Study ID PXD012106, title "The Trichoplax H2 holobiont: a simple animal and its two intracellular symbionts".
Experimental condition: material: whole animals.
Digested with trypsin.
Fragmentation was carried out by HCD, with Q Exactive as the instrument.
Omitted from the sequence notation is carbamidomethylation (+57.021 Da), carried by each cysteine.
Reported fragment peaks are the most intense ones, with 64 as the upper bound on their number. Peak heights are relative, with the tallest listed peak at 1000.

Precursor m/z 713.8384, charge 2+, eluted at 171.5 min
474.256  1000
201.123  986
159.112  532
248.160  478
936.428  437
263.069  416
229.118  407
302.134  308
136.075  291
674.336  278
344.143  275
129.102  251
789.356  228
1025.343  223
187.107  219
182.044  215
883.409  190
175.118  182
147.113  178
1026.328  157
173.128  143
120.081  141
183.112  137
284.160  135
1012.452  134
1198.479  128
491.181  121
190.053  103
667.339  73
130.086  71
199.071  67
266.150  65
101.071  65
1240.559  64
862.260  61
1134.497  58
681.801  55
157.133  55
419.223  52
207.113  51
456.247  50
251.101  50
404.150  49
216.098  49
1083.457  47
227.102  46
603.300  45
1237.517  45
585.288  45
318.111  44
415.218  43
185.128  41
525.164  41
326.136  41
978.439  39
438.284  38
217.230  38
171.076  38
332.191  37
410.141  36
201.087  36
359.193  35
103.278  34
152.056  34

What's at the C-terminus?
Lysine [K].

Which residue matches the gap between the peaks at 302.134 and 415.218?
The residue matching the gap of 113.084 is leucine or isoleucine (L/I), residue mass 113.084.

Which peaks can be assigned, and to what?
{"120.081": "imm F", "129.102": "y1-H2O+", "130.086": "y1-NH3+", "147.113": "y1+", "159.112": "a2+", "187.107": "b2+", "201.123": "y2-NH3+", "302.134": "b3+", "332.191": "y3+", "415.218": "b4+", "419.223": "y4+", "667.339": "y6+", "883.409": "y8+", "1012.452": "y9+", "1240.559": "y11+"}

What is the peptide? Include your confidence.
SVDLESEFTSNAK [firm, 99%]

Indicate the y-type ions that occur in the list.
y1, y3, y4, y6, y8, y9 and y11.

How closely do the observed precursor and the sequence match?
A theoretical m/z of 713.8385 puts the error at -0.1 ppm.

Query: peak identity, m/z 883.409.
m/z 883.409 is identified as y8+, representing the last 8 residues (SEFTSNAK), charge 1+.

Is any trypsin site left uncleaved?
Count: 0.